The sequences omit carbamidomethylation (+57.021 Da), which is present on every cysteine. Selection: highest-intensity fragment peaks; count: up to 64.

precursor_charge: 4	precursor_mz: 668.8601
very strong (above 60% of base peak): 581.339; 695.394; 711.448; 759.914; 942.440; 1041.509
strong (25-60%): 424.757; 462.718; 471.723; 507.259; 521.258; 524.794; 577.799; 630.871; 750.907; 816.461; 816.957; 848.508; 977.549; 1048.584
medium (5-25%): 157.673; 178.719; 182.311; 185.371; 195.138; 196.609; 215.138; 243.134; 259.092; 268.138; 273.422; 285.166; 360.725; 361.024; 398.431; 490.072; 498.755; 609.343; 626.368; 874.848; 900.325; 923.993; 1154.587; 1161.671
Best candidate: QRPQVW[Dioxidation]DVLEEVIAEHPVLLNR
Estimated probability: 0.85
Close rivals: none
Mods: dioxidation on W6
Chemical formula: C119H190N34O36
Mass error: +1.2 ppm
Share of listed intensity explained: 81%
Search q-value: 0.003
Source protein: DNA-directed RNA polymerase subunit beta' (rpoC, A0QS66)
Location: 479-500
Species: Mycolicibacterium smegmatis
Neutral mass: 2671.411 Da
Residues whose order the peaks leave open: Q1-R2, P3-V5, W6-D7, P17-R22
Labelled peaks: 215.138 [internal-LE-CO], 243.134 [internal-LE], 259.092 [internal-EE], 268.138 [b2-NH3], 285.166 [b2], 424.757 [y7++], 462.718 [b7-H2O++], 471.723 [b7++], 521.258 [b8++], 524.794 [y9++], 577.799 [b9++], 581.339 [y10++], 609.343 [b5], 630.871 [y11++], 695.394 [y12++], 711.448 [y6], 750.907 [y13-H2O++], 759.914 [y13++], 816.461 [y14++], 816.957 [y14++ 13C], 848.508 [y7], 942.440 [b7], 977.549 [y8], 1041.509 [b8], 1048.584 [y9], 1154.587 [b9], 1161.671 [y10]

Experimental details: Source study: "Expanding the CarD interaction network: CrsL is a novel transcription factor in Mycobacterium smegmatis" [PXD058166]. Taxonomy: Mycolicibacterium smegmatis. Protease used: trypsin. Fragmentation: HCD; instrument: Orbitrap Fusion Lumos.